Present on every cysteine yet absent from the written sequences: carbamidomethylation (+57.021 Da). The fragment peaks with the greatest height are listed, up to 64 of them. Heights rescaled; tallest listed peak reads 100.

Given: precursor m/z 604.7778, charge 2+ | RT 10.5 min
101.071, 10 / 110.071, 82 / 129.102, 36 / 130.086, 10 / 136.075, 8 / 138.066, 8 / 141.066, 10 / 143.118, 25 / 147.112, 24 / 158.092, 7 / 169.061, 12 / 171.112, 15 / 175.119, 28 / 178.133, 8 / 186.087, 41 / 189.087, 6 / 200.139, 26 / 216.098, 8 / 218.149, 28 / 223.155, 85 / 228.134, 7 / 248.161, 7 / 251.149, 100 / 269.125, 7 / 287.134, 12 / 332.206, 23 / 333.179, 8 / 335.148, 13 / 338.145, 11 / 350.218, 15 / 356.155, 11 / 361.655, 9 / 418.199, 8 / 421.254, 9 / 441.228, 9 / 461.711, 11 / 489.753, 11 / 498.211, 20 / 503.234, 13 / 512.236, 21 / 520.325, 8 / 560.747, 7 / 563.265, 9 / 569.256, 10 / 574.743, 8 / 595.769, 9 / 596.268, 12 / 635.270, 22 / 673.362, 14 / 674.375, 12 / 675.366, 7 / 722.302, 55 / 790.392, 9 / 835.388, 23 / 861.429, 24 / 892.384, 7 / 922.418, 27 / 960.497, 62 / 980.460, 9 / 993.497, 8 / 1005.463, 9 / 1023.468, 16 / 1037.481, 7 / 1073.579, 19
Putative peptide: ANTSLSHYCR
Probability: 0.99
Could also be: none
Modified residues: only the fixed ones; Precursor mass error: +0.5 ppm; Intensity explained: 42%; Cleavages seen: 9 of 9; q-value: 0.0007; From protein: Ribulose bisphosphate carboxylase large chain (rbcL, O03042); Species: Arabidopsis thaliana; Measured neutral mass: 1207.541 Da; Peptide ends: one end was not made by the enzyme; Order not shown by the fragments: none
Fragment annotation:
y1+: 175.119
y2+: 335.148
y3+: 498.211
y4+: 635.270
y5+: 722.302
y5++: 361.655
y6+: 835.388
y6++: 418.199
y7+: 922.418
y7++: 461.711
y8+: 1023.468
y8++: 512.236
y9++: 569.256
b2+: 186.087
b3+: 287.134
y8-H2O+: 1005.463
y8-H2O++: 503.234
y9-NH3++: 560.747
b2-NH3+: 169.061
b3-H2O+: 269.125
b4-H2O+: 356.155
a2+: 158.092
precursor-H2O++: 595.769
precursor-NH3++: 596.268
internal TS: 189.087
internal NT: 216.098
Imm-H: 110.071
Imm-Y: 136.075

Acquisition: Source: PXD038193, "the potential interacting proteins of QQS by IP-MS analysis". Sampled organism(s): Arabidopsis thaliana. Recorded for this sample: material: anthers; time: flower stage 12-15; genotype: QQS overexpression (35S:QQS-Flag); extract: anti-FLAG immunoprecipitation. The peptides come from proteins digested with trypsin. Which instrument and fragmentation? LTQ and HCD.